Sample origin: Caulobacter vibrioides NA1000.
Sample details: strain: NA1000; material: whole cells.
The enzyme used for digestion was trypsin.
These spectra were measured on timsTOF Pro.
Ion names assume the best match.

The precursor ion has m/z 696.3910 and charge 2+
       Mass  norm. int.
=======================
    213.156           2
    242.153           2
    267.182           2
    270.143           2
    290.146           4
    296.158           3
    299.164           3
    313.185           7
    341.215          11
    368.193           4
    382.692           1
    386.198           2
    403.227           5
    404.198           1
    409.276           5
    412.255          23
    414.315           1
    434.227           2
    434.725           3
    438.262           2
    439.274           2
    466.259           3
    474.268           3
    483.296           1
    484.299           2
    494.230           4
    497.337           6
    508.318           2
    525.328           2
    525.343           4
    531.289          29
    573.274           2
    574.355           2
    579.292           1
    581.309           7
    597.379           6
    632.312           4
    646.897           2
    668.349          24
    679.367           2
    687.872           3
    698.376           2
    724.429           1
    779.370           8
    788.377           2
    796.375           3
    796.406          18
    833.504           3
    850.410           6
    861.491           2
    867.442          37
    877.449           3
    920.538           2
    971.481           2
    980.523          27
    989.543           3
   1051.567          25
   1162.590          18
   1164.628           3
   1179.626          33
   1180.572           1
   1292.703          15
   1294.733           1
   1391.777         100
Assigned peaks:
- p, 1391.777
- y(8), 867.442
- y(11), 1179.626
- y(5), 531.289
- y(9), 980.523
- y(10), 1051.567
- y(6), 668.349
- b(4), 412.255
- y(7), 796.406
- y(11)-NH3, 1162.590
- y(12), 1292.703
- b(3), 341.215
- y(7)-NH3, 779.370
- y(11)-H2O 2+, 581.309
- internal-LQA, 313.185
- y(8)-NH3, 850.410
- y(3), 403.227
- b(5), 525.343
- y(2), 290.146
- p-NH3 2+, 687.872
- y(4), 474.268
- a(8), 833.504
- b(10), 989.543
- b(8), 861.491
- y(8) 2+, 434.227
- b(5)-NH3, 508.318
- b(2), 213.156
- y(3)-NH3, 386.198
- b(7), 724.429
First choice: VLQALAQHGALDR
Est. probability: 99%
Lower-ranked matches: nothing close
PTMs: none
Calculated mass: 1390.7681 Da
Cleavages seen: 11 of 12
Organism: Caulobacter vibrioides
Precursor neutral mass: 1390.767 Da
Termini: one end was not made by the enzyme
Residues the ladder does not order: D12-R13